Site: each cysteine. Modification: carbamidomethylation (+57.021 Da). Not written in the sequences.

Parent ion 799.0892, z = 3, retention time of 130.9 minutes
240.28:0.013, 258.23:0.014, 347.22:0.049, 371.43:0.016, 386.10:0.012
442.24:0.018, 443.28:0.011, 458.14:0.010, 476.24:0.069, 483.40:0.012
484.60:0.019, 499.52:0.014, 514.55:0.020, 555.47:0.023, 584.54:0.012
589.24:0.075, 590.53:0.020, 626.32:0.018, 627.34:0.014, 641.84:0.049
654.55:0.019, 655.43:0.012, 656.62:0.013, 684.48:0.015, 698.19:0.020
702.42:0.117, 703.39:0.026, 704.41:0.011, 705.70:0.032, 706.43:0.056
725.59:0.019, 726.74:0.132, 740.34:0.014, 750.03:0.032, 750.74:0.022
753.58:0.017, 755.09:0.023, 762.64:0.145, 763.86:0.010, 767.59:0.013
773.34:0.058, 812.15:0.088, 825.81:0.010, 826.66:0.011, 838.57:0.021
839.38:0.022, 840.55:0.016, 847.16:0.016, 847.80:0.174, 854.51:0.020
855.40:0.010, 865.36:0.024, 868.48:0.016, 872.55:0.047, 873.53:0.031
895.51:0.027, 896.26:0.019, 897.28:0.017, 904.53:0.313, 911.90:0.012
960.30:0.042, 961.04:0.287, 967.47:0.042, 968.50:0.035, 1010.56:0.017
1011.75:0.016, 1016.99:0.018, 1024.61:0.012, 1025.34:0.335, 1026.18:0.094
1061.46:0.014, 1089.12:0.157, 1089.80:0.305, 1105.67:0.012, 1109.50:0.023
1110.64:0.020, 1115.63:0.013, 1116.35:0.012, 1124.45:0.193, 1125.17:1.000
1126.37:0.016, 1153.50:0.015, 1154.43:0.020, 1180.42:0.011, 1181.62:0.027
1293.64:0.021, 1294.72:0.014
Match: DAAQKPEQVWEQIVAILEKAE, high, 99%
Elemental formula: C107H171N27O35
Matched intensity: 37%
Bond coverage: 10 of 20
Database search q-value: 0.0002
Protein: Adenylate kinase (adk1, P33075)
Location: 200-220
Protein's organism: Schizosaccharomyces pombe
Stretches of unproven order: D1-V9, W10-E11, Q12-I13
Annotation: b18 2+ (1025.34), b20 2+ (1124.45), b15 2+ (847.80), b19 2+ (1089.12), b13 2+ (762.64), b19 3+ (726.74), y6 (702.42), b14 2+ (812.15), y5 (589.24), y4 (476.24), y7 (773.34), y3 (347.22), b11 2+ (641.84), y8 (872.55), b9 (967.47), y8 isotope (873.53), y6 isotope (703.39), b15-H2O 2+ (838.57), y8-H2O (854.51), y8-H2O isotope (855.40)

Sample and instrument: Biological source: Schizosaccharomyces pombe OY26. Conditions of this sample: strain: oy26; material: whole cell lysate; extract: in-gel digest with AspN. The proteins were cleaved with Asp-N. Spectra were acquired by CID fragmentation; the instrument was LTQ Orbitrap Elite. Fragment masses are of low resolution, good to about 0.5 m/z.